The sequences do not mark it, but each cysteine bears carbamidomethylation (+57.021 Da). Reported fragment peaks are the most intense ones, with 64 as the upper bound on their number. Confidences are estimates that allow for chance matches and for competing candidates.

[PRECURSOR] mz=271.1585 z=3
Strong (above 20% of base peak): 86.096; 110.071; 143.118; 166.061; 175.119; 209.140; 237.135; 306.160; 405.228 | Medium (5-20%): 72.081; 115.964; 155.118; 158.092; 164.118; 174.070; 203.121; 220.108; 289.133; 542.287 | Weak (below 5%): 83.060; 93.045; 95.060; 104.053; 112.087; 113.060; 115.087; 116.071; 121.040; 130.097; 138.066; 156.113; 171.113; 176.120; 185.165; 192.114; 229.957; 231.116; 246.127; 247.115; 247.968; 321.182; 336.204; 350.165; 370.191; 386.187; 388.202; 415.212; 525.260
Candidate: GLVHVMR, probability 0.99
Modified residues: none
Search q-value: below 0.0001
From protein: Rhoptry neck protein RON3 (RON3, S8EX30)
Measured neutral mass: 810.454 Da
Interpreted peaks: imm. V 72.081, imm. L/I 86.096, imm. M 104.053, imm. H 110.071, imm. R-NH3 112.087, a2 143.118, y1-NH3 158.092, b2 171.113, y1 175.119, y1 M+1 176.120, int. VM-CO 203.121, int. VH-CO 209.140, int. VM 231.116, int. VH 237.135, y2-NH3 289.133, y2 306.160, y5²⁺ 321.182, int. VHV 336.204, y3-NH3 388.202, y3 405.228, y4-NH3 525.260, y4 542.287

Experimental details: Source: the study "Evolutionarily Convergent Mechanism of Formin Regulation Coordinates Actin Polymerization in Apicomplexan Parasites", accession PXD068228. Material from Toxoplasma gondii ME49 was analysed. Sample details: strain: ME49; extract: in-gel tryptic digest. Peptides were generated by digestion with trypsin. Data were collected on Orbitrap Eclipse.